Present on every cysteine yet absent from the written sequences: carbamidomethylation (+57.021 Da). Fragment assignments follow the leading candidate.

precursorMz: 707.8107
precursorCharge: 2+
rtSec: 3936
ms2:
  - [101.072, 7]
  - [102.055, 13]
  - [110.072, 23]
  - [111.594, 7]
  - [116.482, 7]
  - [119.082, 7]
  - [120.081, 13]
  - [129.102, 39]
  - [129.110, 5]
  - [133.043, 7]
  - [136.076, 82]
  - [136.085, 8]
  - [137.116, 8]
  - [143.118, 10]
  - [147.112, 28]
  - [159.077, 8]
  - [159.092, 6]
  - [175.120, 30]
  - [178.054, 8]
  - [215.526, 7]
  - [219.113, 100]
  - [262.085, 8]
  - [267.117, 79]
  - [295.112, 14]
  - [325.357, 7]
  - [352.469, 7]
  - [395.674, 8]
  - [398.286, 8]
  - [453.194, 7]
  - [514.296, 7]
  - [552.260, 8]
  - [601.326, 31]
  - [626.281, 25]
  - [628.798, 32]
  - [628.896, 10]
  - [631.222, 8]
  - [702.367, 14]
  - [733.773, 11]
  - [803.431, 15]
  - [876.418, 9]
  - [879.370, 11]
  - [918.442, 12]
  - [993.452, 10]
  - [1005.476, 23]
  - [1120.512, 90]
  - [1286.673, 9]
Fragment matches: [(102.055, "imm. E"), (136.076, "imm. Y"), (175.120, "y1"), (267.117, "a2"), (295.112, "b2"), (514.296, "y4"), (601.326, "y5"), (626.281, "y11++"), (702.367, "y6"), (803.431, "y7"), (918.442, "y8"), (1005.476, "y9"), (1120.512, "y10")]
Possible sequences:
* YMN[+0.9840]SDTTSPELR, probability 99%
Molecular formula: C58H91N15O24S
Explained intensity: 49%
Backbone bonds with an ion: 9 of 11
Species: Homo sapiens
Order not shown by the fragments: P9-L11

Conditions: The analysed material came from Homo sapiens. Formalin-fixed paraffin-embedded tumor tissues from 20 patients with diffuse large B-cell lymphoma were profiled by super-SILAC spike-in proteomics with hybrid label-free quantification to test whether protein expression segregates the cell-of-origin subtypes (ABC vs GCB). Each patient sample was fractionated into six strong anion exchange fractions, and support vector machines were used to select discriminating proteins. Proteolytic enzyme: trypsin. The spectra were recorded with HCD fragmentation.